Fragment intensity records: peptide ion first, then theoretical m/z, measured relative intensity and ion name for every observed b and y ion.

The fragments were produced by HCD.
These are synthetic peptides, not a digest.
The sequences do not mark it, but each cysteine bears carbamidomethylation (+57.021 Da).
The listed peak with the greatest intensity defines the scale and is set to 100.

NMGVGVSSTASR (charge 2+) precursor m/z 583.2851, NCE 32
175.119 28 y1
246.091 70 b2
262.151 3 y2
303.112 49 b3
304.654 2 y6^2+
333.188 6 y3
402.181 9 b4
432.233 1 y9^2+
521.268 15 y5
558.270 8 b6
608.300 42 y6
645.302 3 b7
707.368 11 y7
764.390 100 y8
863.458 18 y9
920.480 48 y10
1051.520 1 y11

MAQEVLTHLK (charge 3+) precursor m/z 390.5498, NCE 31
147.113 45 y1
199.132 4 y3^2+
203.085 36 b2
249.655 8 y4^2+
260.197 29 y2
306.197 28 y5^2+
331.143 29 b3
355.732 11 y6^2+
397.256 47 y3
420.253 3 y7^2+
455.726 1 b8^2+
460.186 29 b4
484.282 9 y8^2+
498.303 100 y4
519.801 28 y9^2+
559.254 6 b5
611.388 93 y5
672.339 2 b6
710.456 46 y6
839.499 59 y7
967.557 1 y8

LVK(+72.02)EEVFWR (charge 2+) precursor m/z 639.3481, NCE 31
175.119 34 y1
213.160 28 b2
336.184 1 b5^2+
361.198 19 y2
413.276 19 b3
459.253 1 b7^2+
508.267 29 y3
533.272 31 y7^2+
542.318 4 b4
582.806 7 y8^2+
607.335 27 y4
671.361 1 b5
736.378 45 y5
770.429 3 b6
865.420 100 y6
917.498 1 b7
1065.536 94 y7
1164.605 7 y8

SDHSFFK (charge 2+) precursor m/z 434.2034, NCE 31
147.113 100 y1
203.066 12 b2
294.181 18 y2
333.174 51 y5^2+
340.125 19 b3
390.687 16 y6^2+
427.157 14 b4
441.250 5 y3
528.282 22 y4
574.226 12 b5
665.341 15 y5
721.294 8 b6
780.367 2 y6

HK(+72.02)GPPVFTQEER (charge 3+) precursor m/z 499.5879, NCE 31
175.119 83 y1
246.632 100 b4^2+
281.135 3 y4^2+
295.158 81 b5^2+
304.162 19 y2
331.659 11 y5^2+
338.182 19 b2
344.692 4 b6^2+
395.204 32 b3
405.193 21 y6^2+
433.204 36 y3
468.751 7 b8^2+
492.257 54 b4
561.263 35 y4
589.309 1 b5
662.310 74 y5
688.378 64 b6
809.379 64 y6
835.446 28 b7
908.447 2 y7
1005.500 6 y8

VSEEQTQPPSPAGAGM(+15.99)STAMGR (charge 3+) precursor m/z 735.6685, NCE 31
175.119 23 y1
187.108 7 b2
232.140 14 y2
316.150 2 b3
363.181 6 y3
434.218 5 y4
445.193 8 b4
477.710 2 y10^2+
513.229 2 y11^2+
535.266 8 y5
561.755 66 y12^2+
573.251 13 b5
605.271 8 y13^2+
622.298 16 y6
653.798 8 y14^2+
674.299 10 b6
702.324 100 y15^2+
769.333 12 y7
802.358 10 b7
826.355 13 y8
897.392 5 y9
945.428 2 y19^2+
954.413 11 y10
1025.450 8 y11
1083.495 3 b10
1122.503 47 y12
1209.535 8 y13
1251.585 2 b12
1306.588 6 y14
1308.607 3 b13

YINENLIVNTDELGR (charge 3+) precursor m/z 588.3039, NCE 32
175.119 10 y1
232.140 10 y2
237.637 1 y4^2+
277.155 8 b2
345.224 10 y3
391.198 8 b3
402.696 1 y7^2+
452.230 1 y8^2+
474.267 22 y4
520.240 3 b4
589.294 100 y5
634.283 15 b5
690.342 23 y6
747.367 25 b6
804.385 36 y7
860.451 6 b7
903.453 34 y8
959.520 1 b8
1016.537 3 y9
1129.621 1 y10

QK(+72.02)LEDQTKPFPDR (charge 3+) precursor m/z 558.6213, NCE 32
175.119 48 y1
194.103 1 y3^2+
290.146 1 y2
316.164 9 y5^2+
329.182 8 b2
380.211 3 y6^2+
387.199 15 y3
407.701 1 b6^2+
458.225 7 b7^2+
494.764 6 y8^2+
534.267 7 y4
552.278 11 y9^2+
571.309 1 b4
616.799 22 y10^2+
631.320 100 y5
673.341 24 y11^2+
686.336 3 b5
750.372 1 b12^2+
759.415 8 y6
773.399 5 y12^2+
814.394 3 b6
860.462 5 y7
915.442 1 b7
1103.548 1 y9
1232.591 1 y10

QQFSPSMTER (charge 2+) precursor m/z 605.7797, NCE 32
175.119 34 y1
257.124 17 b2
304.162 5 y2
360.671 30 y6^2+
404.187 11 y7^2+
404.193 11 b3
405.209 9 y3
477.721 1 y8^2+
536.250 10 y4
541.750 1 y9^2+
623.282 10 y5
720.334 100 y6
807.367 36 y7
907.398 1 b8
954.435 64 y8
1036.440 1 b9
1082.494 4 y9

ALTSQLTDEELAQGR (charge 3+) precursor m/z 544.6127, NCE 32
175.119 19 y1
185.128 42 b2
232.140 25 y2
272.664 6 y5^2+
286.176 7 b3
337.185 4 y6^2+
360.199 42 y3
373.208 1 b4
431.236 100 y4
459.220 3 y8^2+
501.267 14 b5
566.286 4 y10^2+
614.351 7 b6
673.363 30 y6
715.398 4 b7
724.355 3 y13^2+
802.405 11 y7
830.425 7 b8
917.432 18 y8
959.468 3 b9
1018.480 10 y9
1088.511 6 b10
1131.564 2 y10

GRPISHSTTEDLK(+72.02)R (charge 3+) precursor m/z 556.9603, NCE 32
175.119 100 y1
214.130 21 b2
244.663 4 y3^2+
302.177 19 y4^2+
311.183 44 b3
324.682 80 b6^2+
368.198 77 b7^2+
375.235 13 y2
417.222 6 y6^2+
418.722 8 b8^2+
424.267 14 b4
467.746 14 y7^2+
469.246 19 b9^2+
488.319 43 y3
511.299 38 b5
533.767 14 b10^2+
579.791 1 y9^2+
591.281 23 b11^2+
603.346 37 y4
623.307 8 y10^2+
647.823 5 b12^2+
648.358 35 b6
728.376 11 y12^2+
732.389 45 y5
833.436 61 y6
934.484 49 y7
1021.516 29 y8
1181.555 2 b11
1294.639 1 b12

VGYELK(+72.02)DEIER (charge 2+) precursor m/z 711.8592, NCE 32
175.119 100 y1
304.162 35 y2
320.160 21 b3
417.246 13 y3
431.219 16 y6^2+
449.203 35 b4
487.761 2 y7^2+
503.740 2 b8^2+
546.288 47 y4
562.287 9 b5
661.315 92 y5
662.325 35 y10^2+
762.403 3 b6
861.431 82 y6
974.515 81 y7
1006.473 2 b8
1103.558 32 y8
1266.621 6 y9
1323.643 28 y10